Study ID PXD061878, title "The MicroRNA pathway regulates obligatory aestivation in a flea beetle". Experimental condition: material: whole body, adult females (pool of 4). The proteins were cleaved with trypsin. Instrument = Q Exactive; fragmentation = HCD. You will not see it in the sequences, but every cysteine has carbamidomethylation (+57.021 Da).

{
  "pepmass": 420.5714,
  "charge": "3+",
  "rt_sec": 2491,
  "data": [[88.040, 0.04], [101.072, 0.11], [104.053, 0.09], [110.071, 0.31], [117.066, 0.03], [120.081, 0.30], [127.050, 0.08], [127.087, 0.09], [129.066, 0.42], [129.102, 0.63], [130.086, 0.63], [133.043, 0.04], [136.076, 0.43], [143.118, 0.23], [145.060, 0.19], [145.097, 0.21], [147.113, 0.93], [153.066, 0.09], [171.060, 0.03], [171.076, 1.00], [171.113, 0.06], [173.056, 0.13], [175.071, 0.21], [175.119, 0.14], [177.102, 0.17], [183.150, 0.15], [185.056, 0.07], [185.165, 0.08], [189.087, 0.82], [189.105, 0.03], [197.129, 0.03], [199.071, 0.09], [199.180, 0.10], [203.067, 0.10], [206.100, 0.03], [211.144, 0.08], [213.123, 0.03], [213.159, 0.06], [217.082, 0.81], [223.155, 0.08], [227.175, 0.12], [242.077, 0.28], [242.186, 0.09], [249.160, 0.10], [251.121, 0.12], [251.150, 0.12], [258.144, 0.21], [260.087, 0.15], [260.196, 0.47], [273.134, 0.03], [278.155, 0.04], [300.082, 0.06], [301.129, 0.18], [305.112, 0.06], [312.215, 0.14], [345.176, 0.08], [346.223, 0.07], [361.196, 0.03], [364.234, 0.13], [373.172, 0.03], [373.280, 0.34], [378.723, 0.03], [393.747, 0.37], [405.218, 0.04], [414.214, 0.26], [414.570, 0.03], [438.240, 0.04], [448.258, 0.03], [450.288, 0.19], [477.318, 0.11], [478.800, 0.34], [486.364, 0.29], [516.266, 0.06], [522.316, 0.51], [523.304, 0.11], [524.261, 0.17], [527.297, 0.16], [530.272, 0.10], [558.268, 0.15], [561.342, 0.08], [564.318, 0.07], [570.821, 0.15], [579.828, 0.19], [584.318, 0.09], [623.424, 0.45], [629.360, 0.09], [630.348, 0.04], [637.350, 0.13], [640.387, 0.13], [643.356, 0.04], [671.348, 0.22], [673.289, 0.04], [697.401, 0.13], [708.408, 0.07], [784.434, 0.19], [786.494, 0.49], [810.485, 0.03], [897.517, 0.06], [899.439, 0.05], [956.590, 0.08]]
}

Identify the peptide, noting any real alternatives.
TDSGLYHILLK
ID confidence: 0.99

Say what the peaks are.
88.040 = Imm-D | 110.071 = Imm-H | 117.066 = int SG-CO | 127.050 = int SG-H2O | 129.102 = y(1)-H2O | 130.086 = y(1)-NH3 | 136.076 = Imm-Y | 143.118 = int GL-CO | 145.060 = int SG | 147.113 = y(1) | 171.113 = int GL | 175.071 = int DS-CO | 185.056 = int DS-H2O | 189.087 = a(2) | 199.071 = b(2)-H2O | 199.180 = int IL-CO | 203.067 = int DS | 217.082 = b(2) | 223.155 = int HI-CO | 227.175 = int IL | 242.077 = int DSG-H2O | 242.186 = y(2)-H2O | 251.150 = int HI | 258.144 = int SGL | 260.087 = int DSG | 260.196 = y(2) | 273.134 = int YH-CO | 301.129 = int YH | 312.215 = y(5)^2 | 364.234 = int HIL | 373.172 = int DSGL | 373.280 = y(3) | 393.747 = y(6)^2 | 414.214 = int LYH | 414.570 = precursor-H2O^3 | 450.288 = y(7)^2 | 477.318 = int HILL | 478.800 = y(8)^2 | 486.364 = y(4) | 522.316 = y(9)^2 | 527.297 = int LYHI | 570.821 = y(10)-H2O^2 | 579.828 = y(10)^2 | 623.424 = y(5) | 630.348 = precursor^2 | 786.494 = y(6) | 956.590 = y(8)

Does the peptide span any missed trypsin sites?
No site was missed.

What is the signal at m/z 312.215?
m/z 312.215: y(5)^2, the last 5 residues (HILLK), charge 2+.